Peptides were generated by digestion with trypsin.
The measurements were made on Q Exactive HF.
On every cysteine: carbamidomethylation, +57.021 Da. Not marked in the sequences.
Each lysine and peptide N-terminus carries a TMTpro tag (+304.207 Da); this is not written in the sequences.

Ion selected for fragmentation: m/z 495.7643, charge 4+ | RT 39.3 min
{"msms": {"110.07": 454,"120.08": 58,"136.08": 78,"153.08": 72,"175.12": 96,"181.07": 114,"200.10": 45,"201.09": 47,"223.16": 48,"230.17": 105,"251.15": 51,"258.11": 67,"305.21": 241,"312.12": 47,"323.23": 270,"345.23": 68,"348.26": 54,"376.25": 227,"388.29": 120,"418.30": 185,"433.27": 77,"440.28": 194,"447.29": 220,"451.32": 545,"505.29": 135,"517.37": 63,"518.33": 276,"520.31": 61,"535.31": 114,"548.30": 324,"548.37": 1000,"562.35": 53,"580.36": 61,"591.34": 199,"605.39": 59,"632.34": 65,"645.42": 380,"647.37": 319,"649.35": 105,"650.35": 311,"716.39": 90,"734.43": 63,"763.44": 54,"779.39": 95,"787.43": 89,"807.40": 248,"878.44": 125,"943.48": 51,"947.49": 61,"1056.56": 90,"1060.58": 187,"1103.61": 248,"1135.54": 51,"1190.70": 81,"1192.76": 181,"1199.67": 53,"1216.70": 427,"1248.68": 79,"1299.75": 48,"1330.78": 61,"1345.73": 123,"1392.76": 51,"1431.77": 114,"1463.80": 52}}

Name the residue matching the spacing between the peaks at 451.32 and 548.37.
That is a gap of 97.05, so it matches proline (P) (residue mass 97.05).

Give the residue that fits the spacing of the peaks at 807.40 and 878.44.
Observed 71.04, residue mass 71.04, matched to alanine (A).

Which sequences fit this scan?
AAAECAQEAEPPK
Conf.: very high, 99%
Lower-ranked matches: nothing close

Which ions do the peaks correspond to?
451.32 (y1); 548.37 (y2); 645.42 (y3); 376.25 (b1); 447.29 (b2); 518.33 (b3); 647.37 (b4); 807.40 (b5); 878.44 (b6); 1135.54 (b8); 348.26 (a1); 305.21 (whole tag)

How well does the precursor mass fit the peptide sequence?
The calculated value is m/z 495.7643, and the resulting error is +0.1 ppm.

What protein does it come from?
Protein unc-13 homolog A (Unc13a, Q62768), residues 425 to 437.

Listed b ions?
b1, b2, b3, b4, b5, b6 and b8.

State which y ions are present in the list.
y1, y2 and y3.